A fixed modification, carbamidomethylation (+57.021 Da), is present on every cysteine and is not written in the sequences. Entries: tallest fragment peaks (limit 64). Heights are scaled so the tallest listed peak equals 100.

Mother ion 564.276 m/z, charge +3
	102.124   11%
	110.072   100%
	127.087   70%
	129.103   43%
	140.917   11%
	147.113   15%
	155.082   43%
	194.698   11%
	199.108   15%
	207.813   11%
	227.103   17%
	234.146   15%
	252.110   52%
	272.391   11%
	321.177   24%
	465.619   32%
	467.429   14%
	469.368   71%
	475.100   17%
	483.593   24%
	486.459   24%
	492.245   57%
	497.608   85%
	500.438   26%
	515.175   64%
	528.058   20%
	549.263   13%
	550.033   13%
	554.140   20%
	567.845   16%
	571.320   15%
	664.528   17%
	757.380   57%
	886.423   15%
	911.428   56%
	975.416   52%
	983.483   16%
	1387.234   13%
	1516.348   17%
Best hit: HNKVDNPEADHLSSK (99%)
Modifications: none
Chemical formula: C70H111N23O26
Calculated mass: 1689.8071 Da
Cleavages seen: 9 of 14
Species: Homo sapiens
Neutral mass: 1689.806 Da
Residues whose order the peaks leave open: H1-N2, K3-D5, A9-D10, H11-L12
Peak annotations:
	102.124   11% none
	110.072   100% imm H
	127.087   70% none
	129.103   43% y1-H2O
	140.917   11% none
	147.113   15% y1
	155.082   43% none
	194.698   11% none
	199.108   15% none
	207.813   11% none
	227.103   17% none
	234.146   15% y2
	252.110   52% b2
	272.391   11% none
	321.177   24% y3
	465.619   32% none
	467.429   14% none
	469.368   71% none
	475.100   17% none
	483.593   24% none
	486.459   24% none
	492.245   57% y9^2
	497.608   85% none
	500.438   26% none
	515.175   64% none
	528.058   20% none
	549.263   13% y10^2
	550.033   13% none
	554.140   20% none
	567.845   16% none
	571.320   15% y5
	664.528   17% none
	757.380   57% y7
	886.423   15% y8
	911.428   56% none
	975.416   52% none
	983.483   16% y9
	1387.234   13% none
	1516.348   17% none

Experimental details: The specimen is from Homo sapiens. The sample: strain: K562; genotype: expressing GFP-RING1B; treatment: vehicle (DMSO); extract: GFP-Trap pull-down. The digesting enzyme was trypsin. Mass spectrometer: Q Exactive. Fragmentation method: HCD.